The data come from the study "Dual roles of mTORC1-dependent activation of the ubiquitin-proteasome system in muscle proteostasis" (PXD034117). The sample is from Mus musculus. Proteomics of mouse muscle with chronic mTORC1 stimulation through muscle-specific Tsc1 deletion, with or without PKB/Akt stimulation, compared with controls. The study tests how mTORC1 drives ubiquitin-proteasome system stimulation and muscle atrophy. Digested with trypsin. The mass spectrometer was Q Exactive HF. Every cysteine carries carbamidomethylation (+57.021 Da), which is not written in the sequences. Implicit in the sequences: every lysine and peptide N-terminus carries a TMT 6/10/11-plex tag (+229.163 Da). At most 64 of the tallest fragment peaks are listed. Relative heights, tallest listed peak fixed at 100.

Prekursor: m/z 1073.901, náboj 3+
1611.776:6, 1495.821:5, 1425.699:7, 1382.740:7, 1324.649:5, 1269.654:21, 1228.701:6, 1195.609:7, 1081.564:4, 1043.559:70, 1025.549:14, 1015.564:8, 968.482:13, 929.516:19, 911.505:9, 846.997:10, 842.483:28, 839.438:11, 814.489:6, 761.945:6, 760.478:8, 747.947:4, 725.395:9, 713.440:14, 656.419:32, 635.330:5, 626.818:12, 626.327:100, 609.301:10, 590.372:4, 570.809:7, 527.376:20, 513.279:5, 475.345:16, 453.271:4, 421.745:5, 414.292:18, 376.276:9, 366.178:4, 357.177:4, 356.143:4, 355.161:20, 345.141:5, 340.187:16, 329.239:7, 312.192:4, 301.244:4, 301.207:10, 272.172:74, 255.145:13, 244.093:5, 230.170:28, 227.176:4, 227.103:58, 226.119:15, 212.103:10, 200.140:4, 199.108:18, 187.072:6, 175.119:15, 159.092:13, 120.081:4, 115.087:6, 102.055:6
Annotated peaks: y1 = 175.119, y2 = 272.172, y5 = 626.327, y6 = 725.395, y7 = 839.438, y8 = 968.482, y9 = 1081.564, y10 = 1195.609, y11 = 1324.649, y12 = 1425.699, y13 = 1611.776, b1 = 301.207, b2 = 414.292, b3 = 527.376, b4 = 656.419, b5 = 713.440, b6 = 842.483, b7 = 929.516, b8 = 1043.559, b10 = 1269.654, b11 = 1382.740, b12 = 1495.821, y2-NH3 = 255.145, y5-NH3 = 609.301, b7-H2O = 911.505, b8-H2O = 1025.549, a6 = 814.489, a8 = 1015.564, int EG = 187.072, int PE-CO = 199.108, int NP = 212.103, int PQ = 226.119, int PE = 227.103, int LL = 227.176, int EN = 244.093, int PEI = 340.187, int TEN = 345.141, int PQE = 355.161, int ENI = 357.177, int PEIL = 453.271, immonium E = 102.055, immonium W = 159.092, whole tag = 230.170
First choice: ALLEGESNPEILIWTENIENVPQEPR
Confidence: 0.99
PTMs: only the fixed ones
Explained intensity: 85%
Bond coverage: 22 of 25
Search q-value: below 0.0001